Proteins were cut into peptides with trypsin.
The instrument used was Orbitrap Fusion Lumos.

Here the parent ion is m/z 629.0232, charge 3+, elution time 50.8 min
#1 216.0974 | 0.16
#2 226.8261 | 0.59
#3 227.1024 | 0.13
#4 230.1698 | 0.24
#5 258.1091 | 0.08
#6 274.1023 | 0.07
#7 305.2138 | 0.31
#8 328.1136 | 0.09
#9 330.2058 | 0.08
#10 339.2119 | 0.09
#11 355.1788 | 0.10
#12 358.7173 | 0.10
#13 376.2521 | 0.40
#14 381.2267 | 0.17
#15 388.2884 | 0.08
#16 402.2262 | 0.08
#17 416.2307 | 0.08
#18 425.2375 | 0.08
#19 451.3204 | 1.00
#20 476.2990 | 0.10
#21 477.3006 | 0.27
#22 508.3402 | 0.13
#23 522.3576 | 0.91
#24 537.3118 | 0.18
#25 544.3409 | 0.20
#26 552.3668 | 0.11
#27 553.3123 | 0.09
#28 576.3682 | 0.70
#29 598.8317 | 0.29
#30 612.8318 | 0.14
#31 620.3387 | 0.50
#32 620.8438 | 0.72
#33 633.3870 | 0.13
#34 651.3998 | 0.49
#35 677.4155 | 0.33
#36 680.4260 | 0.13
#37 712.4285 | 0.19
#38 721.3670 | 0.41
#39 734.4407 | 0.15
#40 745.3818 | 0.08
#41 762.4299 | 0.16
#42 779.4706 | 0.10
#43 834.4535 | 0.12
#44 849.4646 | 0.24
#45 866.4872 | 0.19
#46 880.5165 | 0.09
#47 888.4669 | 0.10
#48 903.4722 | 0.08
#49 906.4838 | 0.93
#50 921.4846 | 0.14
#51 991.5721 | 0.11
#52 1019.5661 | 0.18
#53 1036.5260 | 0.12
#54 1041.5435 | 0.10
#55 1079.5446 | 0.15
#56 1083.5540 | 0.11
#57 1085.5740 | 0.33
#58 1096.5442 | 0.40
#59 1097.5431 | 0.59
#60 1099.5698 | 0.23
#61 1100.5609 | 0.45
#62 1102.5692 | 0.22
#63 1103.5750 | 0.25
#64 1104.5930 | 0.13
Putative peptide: [TMTpro]-ATVTGDGLSQEAK[TMTpro] (near certain, 99%)
Mods: a TMTpro tag on the N-terminus and a TMTpro tag on K13
Molecular formula: C68[13C]14H139N17[15N]4O28
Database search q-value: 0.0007
Peak assignments:
m/z 216.0974: SQ internal
m/z 258.1091: QE internal
m/z 274.1023: TGD internal
m/z 305.2138: intact tag
m/z 376.2521: b1
m/z 381.2267: y4-H2O²⁺
m/z 425.2375: y5-NH3²⁺
m/z 451.3204: y1
m/z 477.3006: b2
m/z 522.3576: y2
m/z 576.3682: b3
m/z 633.3870: y3-H2O
m/z 651.3998: y3
m/z 677.4155: b4
m/z 734.4407: b5
m/z 762.4299: y4-NH3
m/z 849.4646: b6
m/z 866.4872: y5
m/z 906.4838: b7
m/z 991.5721: a8
m/z 1019.5661: b8